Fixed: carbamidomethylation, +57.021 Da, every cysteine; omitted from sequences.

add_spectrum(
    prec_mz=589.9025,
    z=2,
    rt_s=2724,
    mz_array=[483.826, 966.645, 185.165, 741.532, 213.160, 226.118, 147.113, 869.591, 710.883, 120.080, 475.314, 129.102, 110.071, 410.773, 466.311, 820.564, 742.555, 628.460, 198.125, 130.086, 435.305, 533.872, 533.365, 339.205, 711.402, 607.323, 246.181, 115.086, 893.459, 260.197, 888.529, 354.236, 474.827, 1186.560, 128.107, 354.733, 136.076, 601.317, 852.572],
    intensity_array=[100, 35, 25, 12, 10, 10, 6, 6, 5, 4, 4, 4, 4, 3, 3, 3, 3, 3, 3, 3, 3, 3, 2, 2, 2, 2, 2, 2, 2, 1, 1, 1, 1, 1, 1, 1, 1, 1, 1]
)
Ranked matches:
1. LVPQLVRILK (99%)
Chemical formula: C56H103N15O12
Share of listed intensity explained: 81%
Observed mass: 1177.790 Da
Order taken from the database: L5-I8
Annotation: 147.113: y1 +K, 260.197: y2 +L, 741.532: y6, 869.591: y7 +Q, 435.305: y7²⁺, 966.645: y8 +P, 483.826: y8²⁺, 533.365: y9²⁺ +V, 213.160: b2 +LV, 129.102: y1-H2O, 130.086: y1-NH3, 852.572: y7-NH3, 475.314: y8-NH3²⁺, 185.165: a2, 198.125: internal PQ-CO, 226.118: internal PQ

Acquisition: Sample: Homo sapiens. Proteins were subjected to digestion with trypsin. Fragmentation = HCD.